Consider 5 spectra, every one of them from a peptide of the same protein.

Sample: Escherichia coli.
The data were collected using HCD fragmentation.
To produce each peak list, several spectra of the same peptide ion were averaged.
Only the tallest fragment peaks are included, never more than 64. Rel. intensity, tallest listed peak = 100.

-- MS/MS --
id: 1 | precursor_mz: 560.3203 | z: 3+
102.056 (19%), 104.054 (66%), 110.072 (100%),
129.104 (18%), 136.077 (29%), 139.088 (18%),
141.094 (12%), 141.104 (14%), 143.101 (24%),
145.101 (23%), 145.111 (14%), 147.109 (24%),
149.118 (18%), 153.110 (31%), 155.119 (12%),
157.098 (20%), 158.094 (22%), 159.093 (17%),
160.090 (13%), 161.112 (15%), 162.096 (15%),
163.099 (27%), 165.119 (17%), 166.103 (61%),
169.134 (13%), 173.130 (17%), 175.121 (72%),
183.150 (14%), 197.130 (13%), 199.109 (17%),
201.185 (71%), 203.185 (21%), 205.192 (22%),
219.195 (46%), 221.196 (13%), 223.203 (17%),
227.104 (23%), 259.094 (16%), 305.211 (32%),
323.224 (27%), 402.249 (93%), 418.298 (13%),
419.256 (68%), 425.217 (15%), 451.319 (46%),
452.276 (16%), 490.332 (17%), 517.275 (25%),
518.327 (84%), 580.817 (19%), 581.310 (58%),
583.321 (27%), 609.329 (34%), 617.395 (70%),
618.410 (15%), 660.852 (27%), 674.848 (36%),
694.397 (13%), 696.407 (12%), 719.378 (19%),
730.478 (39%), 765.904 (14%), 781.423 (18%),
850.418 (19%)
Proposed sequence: [+304.2054]-NVVLVMTTN[+0.9840]AGVR - 0.99
What each peak is: 175.121: y(1) | 402.249: y(4) | 517.275: y(5) | 719.378: y(7) | 850.418: y(8) | 581.310: y(11)++ | 419.256: b(1) | 518.327: b(2) | 617.395: b(3) | 730.478: b(4) | 158.094: y(1)-NH3 | 490.332: a(2) | 104.054: M immonium | 305.211: intact tag

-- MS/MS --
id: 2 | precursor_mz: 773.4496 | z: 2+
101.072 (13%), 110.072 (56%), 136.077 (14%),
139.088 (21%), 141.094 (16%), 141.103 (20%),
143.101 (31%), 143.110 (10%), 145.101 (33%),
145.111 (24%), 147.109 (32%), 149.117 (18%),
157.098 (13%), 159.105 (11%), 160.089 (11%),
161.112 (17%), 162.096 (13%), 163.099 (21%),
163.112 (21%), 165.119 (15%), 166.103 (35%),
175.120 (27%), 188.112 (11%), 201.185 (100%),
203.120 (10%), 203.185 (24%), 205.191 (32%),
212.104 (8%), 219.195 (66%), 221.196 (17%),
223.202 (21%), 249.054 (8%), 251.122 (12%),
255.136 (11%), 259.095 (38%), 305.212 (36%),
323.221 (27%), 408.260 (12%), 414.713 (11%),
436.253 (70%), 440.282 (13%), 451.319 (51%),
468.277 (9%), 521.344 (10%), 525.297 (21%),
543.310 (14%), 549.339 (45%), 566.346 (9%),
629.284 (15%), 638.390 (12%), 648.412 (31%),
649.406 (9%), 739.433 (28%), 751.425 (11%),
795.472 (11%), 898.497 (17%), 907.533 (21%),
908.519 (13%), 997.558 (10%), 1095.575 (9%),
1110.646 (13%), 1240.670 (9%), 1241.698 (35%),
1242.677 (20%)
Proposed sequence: [+304.2054]-MLVFGQDK[+304.2054] - 0.99
What each peak is: 451.319: y(1) | 566.346: y(2) | 751.425: y(4) | 898.497: y(5) | 997.558: y(6) | 1110.646: y(7) | 436.253: b(1) | 549.339: b(2) | 648.412: b(3) | 795.472: b(4) | 1095.575: b(7) | 408.260: a(1) | 521.344: a(2) | 101.072: Q immonium | 305.212: intact tag | 649.406: b(3) iso1

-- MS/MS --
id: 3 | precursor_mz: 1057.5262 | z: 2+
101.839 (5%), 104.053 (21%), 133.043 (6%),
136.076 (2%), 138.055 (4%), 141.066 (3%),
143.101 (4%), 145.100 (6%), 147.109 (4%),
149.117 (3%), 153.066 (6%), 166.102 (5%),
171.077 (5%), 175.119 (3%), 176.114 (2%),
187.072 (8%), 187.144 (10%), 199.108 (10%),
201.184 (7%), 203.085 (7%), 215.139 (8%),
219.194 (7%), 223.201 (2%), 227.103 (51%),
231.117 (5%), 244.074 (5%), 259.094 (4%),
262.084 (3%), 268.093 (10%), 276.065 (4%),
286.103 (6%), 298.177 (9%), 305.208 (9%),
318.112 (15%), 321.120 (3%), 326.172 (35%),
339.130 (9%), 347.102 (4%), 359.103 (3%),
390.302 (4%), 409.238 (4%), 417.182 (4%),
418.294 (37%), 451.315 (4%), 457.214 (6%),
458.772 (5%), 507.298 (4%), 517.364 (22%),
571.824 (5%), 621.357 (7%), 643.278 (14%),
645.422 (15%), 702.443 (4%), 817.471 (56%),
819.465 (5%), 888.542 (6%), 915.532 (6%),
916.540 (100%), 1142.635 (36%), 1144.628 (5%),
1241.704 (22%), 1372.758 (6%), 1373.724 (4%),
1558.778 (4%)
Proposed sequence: [+304.2054]-IVQGDVPEVMADC[+57.0215]TIY - 0.99
What each peak is: 418.294: b(1) | 517.364: b(2) | 645.422: b(3) | 702.443: b(4) | 817.471: b(5) | 916.540: b(6) | 1142.635: b(8) | 1241.704: b(9) | 390.302: a(1) | 888.542: a(6) | 187.072: int AD | 187.144: int TI-CO | 199.108: int PE-CO | 203.085: int MA | 215.139: int TI | 227.103: int PE | 231.117: int VM | 244.074: int C[+57.0215]T-H2O | 262.084: int C[+57.0215]T | 276.065: int DC[+57.0215] | 318.112: int MAD | 326.172: int VPE | 347.102: int ADC[+57.0215] | 417.182: int VMAD | 457.214: int PEVM | 643.278: int PEVMAD | 104.053: M immonium | 133.043: C(cam) immonium | 136.076: Y immonium | 305.208: intact tag

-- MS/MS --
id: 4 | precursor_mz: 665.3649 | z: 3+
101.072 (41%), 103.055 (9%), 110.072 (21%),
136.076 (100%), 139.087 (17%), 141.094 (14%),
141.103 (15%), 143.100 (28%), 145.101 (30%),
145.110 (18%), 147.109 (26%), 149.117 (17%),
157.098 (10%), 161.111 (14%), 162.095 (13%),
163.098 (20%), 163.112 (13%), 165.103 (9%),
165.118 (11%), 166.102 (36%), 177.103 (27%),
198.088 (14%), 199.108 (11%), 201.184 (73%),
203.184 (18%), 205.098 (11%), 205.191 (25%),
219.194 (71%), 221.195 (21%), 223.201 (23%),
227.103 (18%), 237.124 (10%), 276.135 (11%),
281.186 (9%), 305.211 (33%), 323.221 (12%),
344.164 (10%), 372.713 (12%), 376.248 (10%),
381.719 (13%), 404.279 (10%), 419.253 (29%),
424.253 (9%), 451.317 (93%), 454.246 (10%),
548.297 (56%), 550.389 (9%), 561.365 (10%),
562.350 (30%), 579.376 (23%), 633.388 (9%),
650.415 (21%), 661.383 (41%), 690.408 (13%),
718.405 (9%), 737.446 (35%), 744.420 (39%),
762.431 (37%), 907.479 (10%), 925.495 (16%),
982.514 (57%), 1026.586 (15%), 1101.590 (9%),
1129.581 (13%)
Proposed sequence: [+304.2054]-NELTYGFQSAQK[+304.2054] - 0.99
What each peak is: 451.317: y(1) | 579.376: y(2) | 650.415: y(3) | 737.446: y(4) | 419.253: b(1) | 548.297: b(2) | 661.383: b(3) | 762.431: b(4) | 925.495: b(5) | 982.514: b(6) | 1129.581: b(7) | 561.365: y(2)-H2O | 562.350: y(2)-NH3 | 424.253: y(5)-H2O++ | 744.420: b(4)-H2O | 907.479: b(5)-H2O | 633.388: a(3) | 1101.590: a(7) | 177.103: int GF-CO | 205.098: int GF | 276.135: int FQ | 101.072: Q immonium | 136.076: Y immonium | 305.211: intact tag

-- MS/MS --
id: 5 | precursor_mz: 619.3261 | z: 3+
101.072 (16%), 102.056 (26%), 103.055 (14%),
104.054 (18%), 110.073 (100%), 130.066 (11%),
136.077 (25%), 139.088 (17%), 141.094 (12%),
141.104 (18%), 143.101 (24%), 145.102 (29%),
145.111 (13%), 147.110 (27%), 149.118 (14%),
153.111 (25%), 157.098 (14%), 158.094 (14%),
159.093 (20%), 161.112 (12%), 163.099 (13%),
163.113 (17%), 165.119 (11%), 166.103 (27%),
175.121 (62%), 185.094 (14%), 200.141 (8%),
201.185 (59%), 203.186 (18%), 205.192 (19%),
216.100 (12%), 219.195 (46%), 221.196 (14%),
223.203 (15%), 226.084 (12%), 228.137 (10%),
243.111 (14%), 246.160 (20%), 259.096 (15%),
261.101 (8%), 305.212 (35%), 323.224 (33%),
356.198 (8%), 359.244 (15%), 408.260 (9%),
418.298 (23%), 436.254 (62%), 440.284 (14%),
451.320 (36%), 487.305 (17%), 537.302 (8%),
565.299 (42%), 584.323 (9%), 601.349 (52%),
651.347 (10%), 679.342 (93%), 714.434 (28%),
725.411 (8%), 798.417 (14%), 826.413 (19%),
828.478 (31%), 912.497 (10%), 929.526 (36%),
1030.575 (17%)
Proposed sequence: [+304.2054]-MENFTTNLNQLAR - 0.99
What each peak is: 175.121: y(1) | 246.160: y(2) | 359.244: y(3) | 487.305: y(4) | 601.349: y(5) | 714.434: y(6) | 828.478: y(7) | 929.526: y(8) | 1030.575: y(9) | 436.254: b(1) | 565.299: b(2) | 679.342: b(3) | 826.413: b(4) | 158.094: y(1)-NH3 | 584.323: y(5)-NH3 | 912.497: y(8)-NH3 | 408.260: a(1) | 537.302: a(2) | 651.347: a(3) | 798.417: a(4) | 356.198: int LNQ | 101.072: Q immonium | 102.056: E immonium | 104.054: M immonium | 305.212: intact tag

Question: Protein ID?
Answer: ATP-dependent Clp protease ATP-binding subunit ClpA (clpA, P0ABH9).

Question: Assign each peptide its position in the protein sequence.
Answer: MENFTTNLNQLAR (169-181), IVQGDVPEVMADCTIY (231-246), MLVFGQDK (458-465), NVVLVMTTNAGVR (598-610), NELTYGFQSAQK (740-751).

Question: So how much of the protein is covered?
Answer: 62 of 758 residues covered (8%).